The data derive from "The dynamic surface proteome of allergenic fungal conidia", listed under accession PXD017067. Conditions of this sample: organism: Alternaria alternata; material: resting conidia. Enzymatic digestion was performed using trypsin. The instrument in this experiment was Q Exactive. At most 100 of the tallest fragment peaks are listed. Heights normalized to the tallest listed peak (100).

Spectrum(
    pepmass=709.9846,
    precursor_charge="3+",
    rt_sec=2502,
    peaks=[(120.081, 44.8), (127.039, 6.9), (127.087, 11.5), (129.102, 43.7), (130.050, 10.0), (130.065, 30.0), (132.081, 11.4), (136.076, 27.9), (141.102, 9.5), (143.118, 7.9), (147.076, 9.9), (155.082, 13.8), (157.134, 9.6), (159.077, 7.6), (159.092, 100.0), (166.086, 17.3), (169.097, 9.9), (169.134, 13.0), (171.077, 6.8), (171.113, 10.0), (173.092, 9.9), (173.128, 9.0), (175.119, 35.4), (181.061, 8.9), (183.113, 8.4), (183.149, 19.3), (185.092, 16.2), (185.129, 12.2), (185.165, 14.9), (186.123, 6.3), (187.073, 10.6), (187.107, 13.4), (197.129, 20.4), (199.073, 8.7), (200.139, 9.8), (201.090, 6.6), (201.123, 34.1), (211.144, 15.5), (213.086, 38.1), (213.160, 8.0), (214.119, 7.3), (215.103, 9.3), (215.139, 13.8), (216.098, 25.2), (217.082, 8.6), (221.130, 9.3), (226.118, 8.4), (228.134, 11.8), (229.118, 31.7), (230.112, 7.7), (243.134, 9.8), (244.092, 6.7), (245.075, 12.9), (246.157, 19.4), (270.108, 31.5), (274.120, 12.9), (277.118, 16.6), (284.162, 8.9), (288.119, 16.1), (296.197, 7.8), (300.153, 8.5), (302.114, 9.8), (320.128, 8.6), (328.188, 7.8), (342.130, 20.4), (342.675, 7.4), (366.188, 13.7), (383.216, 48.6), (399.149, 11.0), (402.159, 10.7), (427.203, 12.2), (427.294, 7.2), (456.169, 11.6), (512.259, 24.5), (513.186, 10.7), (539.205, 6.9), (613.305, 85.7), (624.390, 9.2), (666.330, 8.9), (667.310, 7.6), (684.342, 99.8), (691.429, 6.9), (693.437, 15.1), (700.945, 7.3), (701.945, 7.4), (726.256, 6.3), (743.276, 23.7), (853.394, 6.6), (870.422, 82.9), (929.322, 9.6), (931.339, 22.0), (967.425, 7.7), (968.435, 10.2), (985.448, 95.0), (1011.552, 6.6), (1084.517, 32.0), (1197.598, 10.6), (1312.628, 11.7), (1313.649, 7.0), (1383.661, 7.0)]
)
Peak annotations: [(175.12, "y1 +R"), (246.16, "y2 +A"), (383.22, "y3 +H"), (512.26, "y4 +E"), (613.31, "y5 +T"), (684.34, "y6 +A"), (342.68, "y6^2+"), (870.42, "y7 +W"), (985.45, "y8 +D"), (1084.52, "y9 +V"), (1197.60, "y10 +L"), (1312.63, "y11 +D"), (1383.66, "y12 +A"), (931.34, "b9"), (366.19, "y3-17"), (666.33, "y6-18"), (667.31, "y6-17"), (853.39, "y7-17"), (427.20, "y7-17^2+"), (127.09, "internal GP-28"), (155.08, "internal GP"), (159.08, "internal AD-28"), (173.09, "internal TA"), (185.09, "internal PD-28"), (185.17, "internal LV-28"), (187.07, "internal AD"), (187.11, "internal VD-28"), (201.12, "internal DL-28"), (213.09, "internal PD"), (213.16, "internal LV"), (215.10, "internal VD"), (216.10, "internal NT"), (217.08, "internal DE-28"), (229.12, "internal DL"), (244.09, "internal EN"), (245.08, "internal DE"), (270.11, "internal GPD"), (274.12, "internal DW-28"), (288.12, "internal TAD"), (300.15, "internal ADL"), (302.11, "internal DW"), (328.19, "internal DLV"), (342.13, "internal PDE"), (399.15, "internal GPDE"), (402.16, "internal NTAD"), (159.09, "immonium W")]
Rank 1: MGPDENTADLVDWATEHAR
Confidence in the match: confident
Other possibilities: none found
Mods: none; Precursor mass error: -0.4 ppm; Protein match: NAD-specific glutamate dehydrogenase (AA0117_g5163, A0A177DJR7); Cleavage: one end was not made by the enzyme